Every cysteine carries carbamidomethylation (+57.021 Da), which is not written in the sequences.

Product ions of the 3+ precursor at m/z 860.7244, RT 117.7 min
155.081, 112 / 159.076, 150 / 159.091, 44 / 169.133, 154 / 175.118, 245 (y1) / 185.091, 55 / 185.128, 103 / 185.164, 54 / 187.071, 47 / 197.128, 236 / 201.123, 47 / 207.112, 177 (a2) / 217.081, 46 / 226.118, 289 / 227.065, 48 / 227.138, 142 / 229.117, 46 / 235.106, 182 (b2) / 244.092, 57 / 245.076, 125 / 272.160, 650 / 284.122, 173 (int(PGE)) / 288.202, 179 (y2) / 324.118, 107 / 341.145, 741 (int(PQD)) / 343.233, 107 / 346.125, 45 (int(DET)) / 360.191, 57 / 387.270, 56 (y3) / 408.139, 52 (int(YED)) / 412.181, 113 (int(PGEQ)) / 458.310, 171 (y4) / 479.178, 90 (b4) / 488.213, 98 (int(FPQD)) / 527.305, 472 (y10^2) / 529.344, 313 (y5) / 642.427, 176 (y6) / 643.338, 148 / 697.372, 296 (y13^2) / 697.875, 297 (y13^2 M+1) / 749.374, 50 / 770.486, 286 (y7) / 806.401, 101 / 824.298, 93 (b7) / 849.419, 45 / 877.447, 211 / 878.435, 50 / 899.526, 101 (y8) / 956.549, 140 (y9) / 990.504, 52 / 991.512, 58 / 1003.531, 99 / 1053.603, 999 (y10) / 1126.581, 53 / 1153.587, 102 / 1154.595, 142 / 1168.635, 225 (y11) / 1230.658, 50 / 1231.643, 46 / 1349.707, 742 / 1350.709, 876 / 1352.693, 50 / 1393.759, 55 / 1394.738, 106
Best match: AYEDETDESFPQDPGEQLAAVLR (confidence 0.99)
Chemical formula: C111H166N28O43
Theoretical neutral mass: 2579.1664 Da
Mass error: -5.8 ppm
Matched intensity: 50%
From protein: Pyruvate, phosphate dikinase (ppdK, Q5LTQ4)
Protein's organism: Ruegeria pomeroyi
Precursor neutral mass: 2579.151 Da
Residues whose order the peaks leave open: A1-Y2, E3-D4, E5-D7, E8-F10, P11-Q12
Another precursor seems to contribute: SALVPVYLAYPEELR (2+), giving b2 159.076, b3 272.160, y5 643.338, y6 806.401, y9 1153.587, y11 1349.707

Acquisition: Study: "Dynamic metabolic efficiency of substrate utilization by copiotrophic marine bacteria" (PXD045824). Organisms in this study: Alteromonas macleodii and Ruegeria pomeroyi DSS-3. Sample details: strain: DSS-3; material: cells; medium: acetate. The digesting enzyme was trypsin. Mass spectrometer: Orbitrap Fusion.